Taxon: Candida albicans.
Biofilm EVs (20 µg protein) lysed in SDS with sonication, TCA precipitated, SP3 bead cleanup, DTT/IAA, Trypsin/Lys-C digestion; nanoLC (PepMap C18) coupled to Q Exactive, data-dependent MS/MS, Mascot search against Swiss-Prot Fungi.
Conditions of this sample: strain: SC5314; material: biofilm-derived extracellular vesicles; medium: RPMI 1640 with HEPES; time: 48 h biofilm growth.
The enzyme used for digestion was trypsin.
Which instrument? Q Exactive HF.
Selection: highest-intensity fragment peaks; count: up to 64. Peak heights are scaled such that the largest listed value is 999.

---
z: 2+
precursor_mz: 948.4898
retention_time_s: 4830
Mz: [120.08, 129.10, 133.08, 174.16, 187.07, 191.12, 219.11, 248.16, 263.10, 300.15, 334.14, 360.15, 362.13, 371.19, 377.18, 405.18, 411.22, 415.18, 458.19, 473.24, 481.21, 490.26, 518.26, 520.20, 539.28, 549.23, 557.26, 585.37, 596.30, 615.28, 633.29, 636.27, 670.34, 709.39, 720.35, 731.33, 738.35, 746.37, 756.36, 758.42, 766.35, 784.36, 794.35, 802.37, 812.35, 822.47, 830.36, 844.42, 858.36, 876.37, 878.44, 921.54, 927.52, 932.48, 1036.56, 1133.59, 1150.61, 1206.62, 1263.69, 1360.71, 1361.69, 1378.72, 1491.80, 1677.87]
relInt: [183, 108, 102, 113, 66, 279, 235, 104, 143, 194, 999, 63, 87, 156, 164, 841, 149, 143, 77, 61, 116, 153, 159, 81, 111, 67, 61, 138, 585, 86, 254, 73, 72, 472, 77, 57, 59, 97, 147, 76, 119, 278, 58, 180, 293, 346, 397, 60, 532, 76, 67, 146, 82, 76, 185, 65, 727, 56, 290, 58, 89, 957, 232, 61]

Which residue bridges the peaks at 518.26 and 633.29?
The spacing of 115.03 matches aspartate (D), whose residue mass is 115.03.

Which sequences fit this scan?
AFDAIDINDVILGQYTK - 99%

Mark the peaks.
y2 at 248.16 | y3 at 411.22 | y4 at 539.28 | y5 at 596.30 | y6 at 709.39 | y7 at 822.47 | y8 at 921.54 | y9 at 1036.56 | y10 at 1150.61 | y11 at 1263.69 | y12 at 1378.72 | y13 at 1491.80 | y15 at 1677.87 | b2 at 219.11 | b3 at 334.14 | b4 at 405.18 | b5 at 518.26 | b6 at 633.29 | b7 at 746.37 | y1-H2O at 129.10 | y10-NH3 at 1133.59 | y12-H2O at 1360.71 | y12-NH3 at 1361.69 | b6-H2O at 615.28 | a2 at 191.12 | a4 at 377.18 | a5 at 490.26 | internal DA at 187.07 | internal FD at 263.10 | internal DAI at 300.15 | internal DAID at 415.18 | internal DIND at 458.19 | Imm-F at 120.08